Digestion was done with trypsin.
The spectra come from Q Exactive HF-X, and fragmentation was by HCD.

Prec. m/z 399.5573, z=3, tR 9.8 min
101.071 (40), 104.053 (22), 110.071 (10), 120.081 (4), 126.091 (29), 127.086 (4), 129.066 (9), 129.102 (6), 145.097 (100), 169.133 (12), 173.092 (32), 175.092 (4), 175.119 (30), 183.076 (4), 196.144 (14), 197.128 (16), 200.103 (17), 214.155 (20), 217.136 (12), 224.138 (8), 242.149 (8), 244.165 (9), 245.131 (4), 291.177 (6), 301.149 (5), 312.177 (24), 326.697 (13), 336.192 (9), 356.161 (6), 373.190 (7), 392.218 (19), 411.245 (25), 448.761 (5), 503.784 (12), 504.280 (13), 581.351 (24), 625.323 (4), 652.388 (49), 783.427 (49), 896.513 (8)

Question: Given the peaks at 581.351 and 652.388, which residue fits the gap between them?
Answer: For a gap of 71.037, the match is alanine (A), with residue mass 71.037.

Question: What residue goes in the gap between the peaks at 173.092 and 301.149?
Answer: The observed gap, 128.057, agrees with the residue mass of glutamine (Q), 128.059.

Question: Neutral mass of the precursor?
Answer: The m/z less the proton mass (1.00728), all multiplied by 3, is 1195.650 Da.

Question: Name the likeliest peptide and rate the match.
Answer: TAQIMAK[Acetyl]VHR
Confidence: confident

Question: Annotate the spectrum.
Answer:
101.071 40 imm(Q)
104.053 22 imm(M)
110.071 10 imm(H)
120.081 4 ?
126.091 29 imm(K(ac)-NH3)
127.086 4 ?
129.066 9 ?
129.102 6 ?
145.097 100 a2
169.133 12 ?
173.092 32 b2
175.092 4 ?
175.119 30 y1
183.076 4 ?
196.144 14 ?
197.128 16 ?
200.103 17 internal AQ
214.155 20 internal QI-CO
217.136 12 internal IM-CO
224.138 8 ?
242.149 8 internal QI
244.165 9 ?
245.131 4 internal IM
291.177 6 y4^2
301.149 5 b3
312.177 24 y2
326.697 13 y5^2
336.192 9 ?
356.161 6 ?
373.190 7 internal QIM
392.218 19 y6^2
411.245 25 y3
448.761 5 y7^2
503.784 12 ?
504.280 13 y8-NH3^2
581.351 24 y4
625.323 4 ?
652.388 49 y5
783.427 49 y6
896.513 8 y7

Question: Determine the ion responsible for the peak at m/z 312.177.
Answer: The m/z 312.177 peak is y2, meaning the last 2 residues (HR), charge 1+.

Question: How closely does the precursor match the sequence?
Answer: The error is +0.4 ppm, given a calculated m/z of 399.5571.

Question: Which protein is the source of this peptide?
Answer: Export associated protein (SCO1965, Q9Z501), residues 153 to 162.

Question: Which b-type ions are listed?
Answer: b2 and b3.